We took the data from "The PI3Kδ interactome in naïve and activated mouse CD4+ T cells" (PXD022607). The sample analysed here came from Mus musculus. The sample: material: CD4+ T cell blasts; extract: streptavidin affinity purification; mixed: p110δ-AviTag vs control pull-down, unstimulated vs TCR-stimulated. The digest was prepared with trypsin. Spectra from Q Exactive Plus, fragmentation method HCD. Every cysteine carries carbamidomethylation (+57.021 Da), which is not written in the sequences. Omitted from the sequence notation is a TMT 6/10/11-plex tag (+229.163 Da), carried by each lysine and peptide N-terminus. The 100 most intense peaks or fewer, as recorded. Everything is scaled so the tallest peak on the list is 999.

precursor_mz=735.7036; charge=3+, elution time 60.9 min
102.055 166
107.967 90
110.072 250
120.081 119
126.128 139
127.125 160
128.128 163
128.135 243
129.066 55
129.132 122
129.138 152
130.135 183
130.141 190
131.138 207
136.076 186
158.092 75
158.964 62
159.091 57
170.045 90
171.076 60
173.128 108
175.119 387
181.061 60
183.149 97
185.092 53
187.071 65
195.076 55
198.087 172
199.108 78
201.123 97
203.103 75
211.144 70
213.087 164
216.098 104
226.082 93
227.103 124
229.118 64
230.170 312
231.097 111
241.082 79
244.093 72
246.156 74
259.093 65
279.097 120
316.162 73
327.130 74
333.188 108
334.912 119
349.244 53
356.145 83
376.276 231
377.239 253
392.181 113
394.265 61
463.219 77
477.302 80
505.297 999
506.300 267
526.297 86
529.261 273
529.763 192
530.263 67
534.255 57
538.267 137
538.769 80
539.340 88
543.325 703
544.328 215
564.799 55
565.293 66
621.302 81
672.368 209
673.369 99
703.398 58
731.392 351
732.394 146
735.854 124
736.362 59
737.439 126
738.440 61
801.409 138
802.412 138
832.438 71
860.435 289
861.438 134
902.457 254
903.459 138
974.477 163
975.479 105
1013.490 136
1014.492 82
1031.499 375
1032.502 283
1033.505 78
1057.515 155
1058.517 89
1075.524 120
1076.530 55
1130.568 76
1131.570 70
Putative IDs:
1. FQPEENTVETEEPLSAR (90%)
Mods: only the fixed ones
Calculated monoisotopic mass: 2204.0800 Da
Bond coverage: 14 of 16
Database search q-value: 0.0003
Species: Mus musculus
Neutral mass: 2204.089 Da
Order not fixed by the main ion series: P3-E4, P13-L14
Fragment ions: Imm-E at 102.06; Imm-F at 120.08; reporter at 126.13; reporter at 127.13; reporter at 128.13; reporter at 128.14; reporter at 129.13; reporter at 129.14; reporter at 130.14; reporter at 130.14; reporter at 131.14; y(1)-NH3 at 158.09; internal TV-CO at 173.13; y(1) at 175.12; internal PL-CO at 183.15; internal NT-H2O at 198.09; internal PE-CO at 199.11; internal TV at 201.12; internal ET-CO at 203.10; internal PL at 211.14; internal ET-H2O at 213.09; internal NT at 216.10; internal EN-H2O at 226.08; internal PE at 227.10; internal VE at 229.12; whole tag at 230.17; internal ET at 231.10; internal EE-H2O at 241.08; internal EN at 244.09; y(2) at 246.16; internal EE at 259.09; y(3)-NH3 at 316.16; y(3) at 333.19; a(1) at 349.24; internal PEE at 356.15; b(1) at 377.24; a(2) at 477.30; b(2) at 505.30; b(2) isotope at 506.30; y(5)-NH3 at 526.30; y(5) at 543.33; y(5) isotope at 544.33; y(6) at 672.37; y(6) isotope at 673.37; a(4) at 703.40; b(4) at 731.39; b(4) isotope at 732.39; y(7) at 801.41; y(7) isotope at 802.41; a(5) at 832.44; b(5) at 860.44; b(5) isotope at 861.44; y(8) at 902.46; y(8) isotope at 903.46; b(6) at 974.48; b(6) isotope at 975.48; y(9)-H2O at 1013.49; y(9)-H2O isotope at 1014.49; y(9) at 1031.50; y(9) isotope at 1032.50; y(9) 2nd isotope at 1033.51; b(7)-H2O at 1057.52; b(7)-H2O isotope at 1058.52; b(7) at 1075.52; b(7) isotope at 1076.53; y(10) at 1130.57; y(10) isotope at 1131.57